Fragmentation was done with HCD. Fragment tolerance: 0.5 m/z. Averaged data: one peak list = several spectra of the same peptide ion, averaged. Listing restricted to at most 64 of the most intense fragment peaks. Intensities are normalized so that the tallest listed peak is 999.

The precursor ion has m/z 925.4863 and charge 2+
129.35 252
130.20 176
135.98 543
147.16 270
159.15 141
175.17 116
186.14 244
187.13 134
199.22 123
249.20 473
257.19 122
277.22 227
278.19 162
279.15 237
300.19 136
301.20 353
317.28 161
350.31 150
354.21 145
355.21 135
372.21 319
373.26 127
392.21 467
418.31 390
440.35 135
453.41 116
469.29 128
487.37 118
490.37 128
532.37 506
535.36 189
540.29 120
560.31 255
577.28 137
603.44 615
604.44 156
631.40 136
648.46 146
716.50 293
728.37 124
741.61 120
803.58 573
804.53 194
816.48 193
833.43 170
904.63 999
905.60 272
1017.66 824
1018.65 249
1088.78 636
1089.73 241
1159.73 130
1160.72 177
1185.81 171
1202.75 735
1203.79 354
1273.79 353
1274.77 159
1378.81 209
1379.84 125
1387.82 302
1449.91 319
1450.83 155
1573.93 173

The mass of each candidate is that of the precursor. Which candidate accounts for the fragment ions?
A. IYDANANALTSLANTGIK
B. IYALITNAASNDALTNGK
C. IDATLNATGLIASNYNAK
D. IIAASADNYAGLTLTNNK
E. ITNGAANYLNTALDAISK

A fits best. Match counts for b and y ions: 19 for A, 6 for B, 3 for C, 5 for D and 3 for E.

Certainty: confident, 99%
Annotated peaks:
m/z 135.98: Imm-Y
m/z 147.16: y1
m/z 249.20: a2
m/z 277.22: b2
m/z 300.19: y3-NH3
m/z 317.28: y3
m/z 392.21: b3
m/z 418.31: y4
m/z 532.37: y5
m/z 560.31: b5-NH3
m/z 577.28: b5
m/z 603.44: y6
m/z 604.44: y6 iso1
m/z 631.40: b6-NH3
m/z 648.46: b6
m/z 716.50: y7
m/z 803.58: y8
m/z 804.53: y8 iso1
m/z 816.48: b8-NH3
m/z 833.43: b8
m/z 904.63: y9
m/z 905.60: y9 iso1
m/z 1017.66: y10
m/z 1018.65: y10 iso1
m/z 1088.78: y11
m/z 1089.73: y11 iso1
m/z 1185.81: y12-NH3
m/z 1202.75: y12
m/z 1203.79: y12 iso1
m/z 1273.79: y13
m/z 1274.77: y13 iso1
m/z 1387.82: y14
m/z 1573.93: y16